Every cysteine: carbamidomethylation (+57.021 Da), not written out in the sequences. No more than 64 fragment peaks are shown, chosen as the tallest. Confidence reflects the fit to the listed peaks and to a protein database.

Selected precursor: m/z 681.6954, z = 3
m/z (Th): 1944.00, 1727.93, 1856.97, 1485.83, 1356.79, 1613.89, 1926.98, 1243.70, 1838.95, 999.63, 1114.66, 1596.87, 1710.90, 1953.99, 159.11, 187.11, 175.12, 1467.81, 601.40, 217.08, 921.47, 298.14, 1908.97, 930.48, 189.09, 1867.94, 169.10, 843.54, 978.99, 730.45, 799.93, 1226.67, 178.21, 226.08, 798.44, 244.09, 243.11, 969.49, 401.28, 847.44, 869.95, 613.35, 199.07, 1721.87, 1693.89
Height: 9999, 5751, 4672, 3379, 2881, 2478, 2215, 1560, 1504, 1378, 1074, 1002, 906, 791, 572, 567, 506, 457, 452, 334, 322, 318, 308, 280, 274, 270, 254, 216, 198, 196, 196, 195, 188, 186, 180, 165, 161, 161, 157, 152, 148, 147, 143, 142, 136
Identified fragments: 159.11 a_2, 169.10 b_2-H2O, 175.12 y_1, 187.11 b_2, 189.09 internal SE-CO, 199.07 internal SE-H2O, 217.08 internal SE, 226.08 internal EN-H2O, 243.11 internal NQ, 244.09 internal EN, 298.14 b_3-H2O, 401.28 y_3, 601.40 y_5, 613.35 y_10-H2O++, 730.45 y_6, 798.44 y_13-H2O++, 843.54 y_7, 999.63 y_8, 1114.66 y_9, 1226.67 y_10-NH3, 1243.70 y_10, 1356.79 y_11, 1467.81 y_12-H2O, 1485.83 y_12, 1596.87 y_13-NH3, 1613.89 y_13, 1710.90 y_14-NH3, 1727.93 y_14, 1838.95 y_15-H2O, 1856.97 y_15, 1926.98 y_16-NH3, 1944.00 y_16
Best match: VSENQEIEDRLESLILR - secure, 99%
Elemental formula: C86H147N25O32
Theoretical neutral mass: 2042.0644 Da
Error: -0.0 ppm
Matched intensity: 93%
Bond coverage: 14 of 16
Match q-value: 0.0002
Neutral mass: 2042.064 Da

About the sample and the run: Species in the dataset: Spodoptera frugiperda and Trichoplusia ni. Recorded for this sample: strain: High Five; material: cells; extract: tryptic peptides, high pH reversed-phase prefractionated; method: MaxQuant Andromeda peak list, HCD FTMS. Digestion protease: trypsin. Charge deconvolution was applied to those fragments whose charge was readable.